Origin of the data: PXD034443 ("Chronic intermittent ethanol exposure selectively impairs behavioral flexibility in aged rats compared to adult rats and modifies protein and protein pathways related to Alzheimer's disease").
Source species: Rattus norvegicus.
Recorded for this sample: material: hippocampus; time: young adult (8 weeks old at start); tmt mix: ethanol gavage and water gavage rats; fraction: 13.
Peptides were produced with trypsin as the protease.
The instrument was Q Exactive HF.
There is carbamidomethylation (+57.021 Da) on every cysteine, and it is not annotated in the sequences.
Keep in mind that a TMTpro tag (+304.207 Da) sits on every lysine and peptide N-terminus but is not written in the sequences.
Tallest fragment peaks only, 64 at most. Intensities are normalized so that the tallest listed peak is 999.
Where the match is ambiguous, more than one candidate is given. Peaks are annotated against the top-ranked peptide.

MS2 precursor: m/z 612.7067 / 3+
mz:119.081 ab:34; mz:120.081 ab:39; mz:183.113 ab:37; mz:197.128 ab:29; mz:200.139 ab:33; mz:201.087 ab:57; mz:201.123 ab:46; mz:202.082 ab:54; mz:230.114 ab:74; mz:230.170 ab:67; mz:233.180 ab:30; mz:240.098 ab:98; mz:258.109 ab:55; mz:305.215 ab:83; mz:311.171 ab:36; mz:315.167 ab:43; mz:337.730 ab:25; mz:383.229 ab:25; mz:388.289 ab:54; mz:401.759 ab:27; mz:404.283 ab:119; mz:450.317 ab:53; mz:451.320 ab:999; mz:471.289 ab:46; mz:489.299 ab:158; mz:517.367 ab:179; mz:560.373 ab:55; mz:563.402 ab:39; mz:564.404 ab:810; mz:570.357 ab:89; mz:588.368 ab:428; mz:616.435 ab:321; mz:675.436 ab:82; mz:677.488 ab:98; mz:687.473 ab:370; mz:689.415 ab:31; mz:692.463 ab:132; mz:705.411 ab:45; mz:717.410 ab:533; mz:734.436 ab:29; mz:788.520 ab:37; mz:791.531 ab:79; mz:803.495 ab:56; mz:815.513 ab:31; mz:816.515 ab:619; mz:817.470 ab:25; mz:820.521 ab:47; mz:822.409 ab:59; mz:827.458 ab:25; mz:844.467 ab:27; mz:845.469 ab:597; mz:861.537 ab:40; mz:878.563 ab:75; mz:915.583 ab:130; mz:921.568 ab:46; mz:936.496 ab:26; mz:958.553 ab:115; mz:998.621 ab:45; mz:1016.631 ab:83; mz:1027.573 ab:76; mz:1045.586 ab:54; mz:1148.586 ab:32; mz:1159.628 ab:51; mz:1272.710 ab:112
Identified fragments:
ion	m/z
y1 +K	451.320
y2 +I	564.404
y3 +L	677.488
y4 +N	791.531
y5 +S	878.563
b2 +PS	489.299
b3 +V	588.368
b4 +E	717.410
b5 +Q	845.469
b6 +L	958.553
b7 +S	1045.586
b8 +N	1159.628
b9 +L	1272.710
y5-NH3	861.537
b2-H2O	471.289
b3-H2O	570.357
b5-H2O	827.458
b7-H2O	1027.573
a3	560.373
a4	689.415
a5	817.470
int. LS-H2O	183.113
int. LS	201.123
int. SN	202.082
int. EQ-CO	230.114
int. EQ-H2O	240.098
int. EQ	258.109
int. LSN	315.167
intact tag	305.215
Suggested sequence: PSVEQLSNLIK
Confidence: very high, 99%
Modified residues: only the fixed ones | Formula: C70[13C]14H144N16[15N]4O24 | Calculated mass: 1835.1013 Da | Mass error: -1.7 ppm | Explained intensity: 62% | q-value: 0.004 | Organism: Rattus norvegicus | Neutral mass: 1835.098 Da